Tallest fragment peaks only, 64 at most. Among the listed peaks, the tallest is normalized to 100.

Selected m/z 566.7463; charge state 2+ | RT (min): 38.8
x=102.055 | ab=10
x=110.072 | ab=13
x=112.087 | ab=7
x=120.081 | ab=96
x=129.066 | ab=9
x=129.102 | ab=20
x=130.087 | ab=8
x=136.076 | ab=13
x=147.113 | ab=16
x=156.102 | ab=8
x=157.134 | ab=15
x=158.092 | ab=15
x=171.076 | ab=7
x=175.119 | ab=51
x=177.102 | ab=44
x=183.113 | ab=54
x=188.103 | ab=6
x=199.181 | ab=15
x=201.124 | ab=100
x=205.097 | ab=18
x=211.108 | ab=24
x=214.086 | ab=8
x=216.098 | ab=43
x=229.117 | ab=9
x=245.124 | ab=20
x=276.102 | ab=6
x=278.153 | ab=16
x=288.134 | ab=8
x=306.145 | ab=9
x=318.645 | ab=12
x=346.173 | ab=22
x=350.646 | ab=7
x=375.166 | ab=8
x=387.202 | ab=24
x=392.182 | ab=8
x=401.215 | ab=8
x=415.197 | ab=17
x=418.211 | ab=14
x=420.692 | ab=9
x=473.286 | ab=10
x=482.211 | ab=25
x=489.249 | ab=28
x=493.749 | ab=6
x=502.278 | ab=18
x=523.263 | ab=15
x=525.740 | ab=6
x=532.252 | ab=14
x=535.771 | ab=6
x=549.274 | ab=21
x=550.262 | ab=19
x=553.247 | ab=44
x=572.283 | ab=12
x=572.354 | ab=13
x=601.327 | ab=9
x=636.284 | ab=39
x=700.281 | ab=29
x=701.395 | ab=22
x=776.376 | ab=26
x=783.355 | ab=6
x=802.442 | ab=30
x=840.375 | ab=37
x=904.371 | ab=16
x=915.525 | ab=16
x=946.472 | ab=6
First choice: EVGFM[+15.9949]AGM[+15.9949]MK, very likely
Modified residues: oxidation on M5 and oxidation on M8 | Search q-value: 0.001
Labelled peaks: 201.124: a2, 120.081: immonium F, 553.247: y5, 636.284: y6-CH4SO, 840.375: y8-CH4SO, 700.281: y6, 489.249: y5-CH4SO, 482.211: y4, 211.108: b2-H2O, 129.102: y1-H2O, 415.197: b4-H2O, 147.113: y1, 904.371: y8, 278.153: y2, 418.211: y4-CH4SO, 318.645: y6-CH4SO 2+, 102.055: a1, 229.117: b2, 130.087: y1-NH3, 350.646: y6 2+, 276.102: int. M[+15.9949]AG, 783.355: y7-CH4SO

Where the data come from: The protease here was trypsin. Spectra were recorded on Q Exactive HF using HCD fragmentation.